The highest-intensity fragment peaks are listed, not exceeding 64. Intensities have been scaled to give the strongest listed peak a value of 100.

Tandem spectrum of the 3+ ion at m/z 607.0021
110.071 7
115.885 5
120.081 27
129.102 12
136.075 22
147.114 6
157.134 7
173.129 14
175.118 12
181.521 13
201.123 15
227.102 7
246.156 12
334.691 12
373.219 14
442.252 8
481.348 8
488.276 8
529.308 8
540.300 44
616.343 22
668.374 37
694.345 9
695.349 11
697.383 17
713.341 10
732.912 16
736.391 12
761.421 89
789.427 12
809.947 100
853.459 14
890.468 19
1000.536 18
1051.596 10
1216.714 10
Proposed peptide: ISPGAWRPAPGISGVPTR (prob. 99%)
Mods: none; Molecular formula: C82H131N25O22; Calculated mass: 1817.9901 Da; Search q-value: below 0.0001; From protein: Uncharacterized protein (TGME49_319900, S8F9P9); Organism: Toxoplasma gondii; Observed mass: 1817.984 Da; Residues the ladder does not order: W6-R7, P8-A9, P10-I12, G14-V15, P16-T17
Fragment annotation: 175.118 is y1 | 373.219 is y3 | 529.308 is y5 | 616.343 is y6 | 442.252 is y9(2+) | 1051.596 is y11 | 697.383 is y13(2+) | 732.912 is y14(2+) | 761.421 is y15(2+) | 809.947 is y16(2+) | 540.300 is y16(3+) | 853.459 is y17(2+) | 201.123 is b2 | 173.129 is a2

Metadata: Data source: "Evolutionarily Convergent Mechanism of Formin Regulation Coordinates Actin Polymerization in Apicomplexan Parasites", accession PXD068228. The biological material was derived from Toxoplasma gondii ME49. Bead-bound proteins boiled in reducing buffer, partly separated on 12% Bis-Tris gel, Coomassie-stained, excised, reduced, alkylated, trypsin-digested in gel; 2 h C18 nanoLC on Orbitrap Eclipse, data-dependent HCD MS2. The sample: strain: ME49; extract: in-gel tryptic digest. The proteins had been digested by trypsin. The measurements were made on Orbitrap Eclipse.